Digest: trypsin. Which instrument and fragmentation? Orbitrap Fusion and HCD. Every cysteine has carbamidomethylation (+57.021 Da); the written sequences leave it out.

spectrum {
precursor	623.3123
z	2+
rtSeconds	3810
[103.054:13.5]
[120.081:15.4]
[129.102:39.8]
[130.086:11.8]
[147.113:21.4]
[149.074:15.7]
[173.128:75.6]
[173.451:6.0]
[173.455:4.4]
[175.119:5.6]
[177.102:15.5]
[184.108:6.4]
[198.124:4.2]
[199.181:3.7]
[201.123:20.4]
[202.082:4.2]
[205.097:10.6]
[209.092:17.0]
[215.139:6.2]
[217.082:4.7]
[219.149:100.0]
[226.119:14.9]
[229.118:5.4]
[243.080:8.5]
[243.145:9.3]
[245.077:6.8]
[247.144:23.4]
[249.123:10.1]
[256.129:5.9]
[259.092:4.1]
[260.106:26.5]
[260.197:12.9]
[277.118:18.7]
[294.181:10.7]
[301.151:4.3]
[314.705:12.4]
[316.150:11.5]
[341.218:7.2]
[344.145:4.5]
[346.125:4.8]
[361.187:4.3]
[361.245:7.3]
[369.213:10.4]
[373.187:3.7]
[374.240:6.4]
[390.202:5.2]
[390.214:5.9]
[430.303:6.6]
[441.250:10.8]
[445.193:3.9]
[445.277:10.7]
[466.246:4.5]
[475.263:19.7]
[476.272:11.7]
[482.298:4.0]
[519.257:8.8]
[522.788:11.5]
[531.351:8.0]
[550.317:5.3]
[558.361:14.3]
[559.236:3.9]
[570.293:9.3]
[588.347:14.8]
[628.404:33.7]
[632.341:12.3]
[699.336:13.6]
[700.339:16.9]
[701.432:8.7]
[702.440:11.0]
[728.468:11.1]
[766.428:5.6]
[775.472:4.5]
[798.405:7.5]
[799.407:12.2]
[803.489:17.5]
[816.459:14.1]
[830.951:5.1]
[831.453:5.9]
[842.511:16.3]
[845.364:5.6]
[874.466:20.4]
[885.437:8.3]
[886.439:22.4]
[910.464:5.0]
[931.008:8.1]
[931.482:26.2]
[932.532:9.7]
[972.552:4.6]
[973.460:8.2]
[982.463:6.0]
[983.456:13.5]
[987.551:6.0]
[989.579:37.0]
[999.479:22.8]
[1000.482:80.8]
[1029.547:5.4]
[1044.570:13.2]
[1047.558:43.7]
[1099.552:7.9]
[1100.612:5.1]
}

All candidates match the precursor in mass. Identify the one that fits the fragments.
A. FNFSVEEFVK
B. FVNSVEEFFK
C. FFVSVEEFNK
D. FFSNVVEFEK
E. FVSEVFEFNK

Option B, FVNSVEEFFK. Matched b and y fragment ions: 1 for A, 10 for B, 1 for C, 1 for D and 3 for E.

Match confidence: 99%
Peaks accounted for: 120.081 imm(F); 129.102 y1-H2O; 130.086 y1-NH3; 147.113 y1; 219.149 a2; 247.144 b2; 294.181 y2; 361.187 b3; 441.250 y3; 570.293 y4; 699.336 y5; 798.405 y6; 885.437 y7; 999.479 y8